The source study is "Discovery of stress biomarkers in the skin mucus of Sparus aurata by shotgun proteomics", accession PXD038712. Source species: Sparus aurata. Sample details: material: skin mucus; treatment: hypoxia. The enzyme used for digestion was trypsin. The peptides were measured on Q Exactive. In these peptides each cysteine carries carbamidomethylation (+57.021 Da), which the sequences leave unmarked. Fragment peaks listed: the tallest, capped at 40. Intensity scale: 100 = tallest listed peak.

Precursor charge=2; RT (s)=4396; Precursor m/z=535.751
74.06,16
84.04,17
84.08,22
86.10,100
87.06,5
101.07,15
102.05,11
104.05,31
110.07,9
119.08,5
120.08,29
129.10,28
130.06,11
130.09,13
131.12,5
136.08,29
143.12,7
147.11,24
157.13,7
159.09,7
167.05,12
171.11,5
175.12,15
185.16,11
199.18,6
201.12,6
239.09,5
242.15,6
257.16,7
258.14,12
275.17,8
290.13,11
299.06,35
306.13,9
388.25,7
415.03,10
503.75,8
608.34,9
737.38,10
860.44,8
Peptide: M[+15.9949]WEGYLQK
Confidence: very strong
Modified residues: oxidation on M1; Formula: C49H71N11O14S; Observed mass: 1069.487 Da
Fragment annotation:
y1: 147.11
y2: 275.17
y3: 388.25
y5: 608.34
y6: 737.38
y1-H2O: 129.10
y1-NH3: 130.09
y2-H2O: 257.16
y2-NH3: 258.14
a2: 306.13
precursor-CH4SO++: 503.75
internal LQ: 242.15
imm E-H2O: 84.04
imm K-NH3: 84.08
imm L/I: 86.10
imm Q: 101.07
imm E: 102.05
imm M: 104.05
imm Y: 136.08
imm W: 159.09